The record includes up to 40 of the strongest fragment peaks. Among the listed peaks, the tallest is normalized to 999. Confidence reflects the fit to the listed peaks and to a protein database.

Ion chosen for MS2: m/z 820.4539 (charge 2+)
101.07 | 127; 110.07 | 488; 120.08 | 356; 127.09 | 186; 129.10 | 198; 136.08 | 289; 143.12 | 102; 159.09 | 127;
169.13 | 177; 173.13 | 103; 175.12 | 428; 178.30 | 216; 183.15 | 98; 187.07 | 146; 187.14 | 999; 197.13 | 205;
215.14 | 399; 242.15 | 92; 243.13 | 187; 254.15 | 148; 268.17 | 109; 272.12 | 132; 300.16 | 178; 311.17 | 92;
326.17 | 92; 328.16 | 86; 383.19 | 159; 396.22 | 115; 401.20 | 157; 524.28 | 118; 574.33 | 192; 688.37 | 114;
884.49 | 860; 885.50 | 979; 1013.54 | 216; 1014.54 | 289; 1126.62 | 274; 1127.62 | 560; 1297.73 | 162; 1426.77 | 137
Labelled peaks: 175.12 y1 | 688.37 y6 | 884.49 y8 | 1013.54 y9 | 1126.62 y10 | 215.14 b2 | 401.20 b4 | 197.13 b2-H2O | 326.17 b3-H2O | 383.19 b4-H2O | 187.14 a2 | 268.17 internal PVA | 300.16 internal IEG | 328.16 internal AQQ | 396.22 internal PVAQ | 524.28 internal PVAQQ | 101.07 immonium Q
First choice: TIEGILEPVAQQVSR
Probability correct: 99%
Elemental formula: C71H122N20O24 | Monoisotopic mass: 1638.8941 Da | Matched intensity: 46% | Backbone bonds with an ion: 7 of 14 | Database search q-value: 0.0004

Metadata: The sample was prepared from Scylla paramamosain. Digested with trypsin. Which instrument and fragmentation? Orbitrap Fusion Lumos and HCD.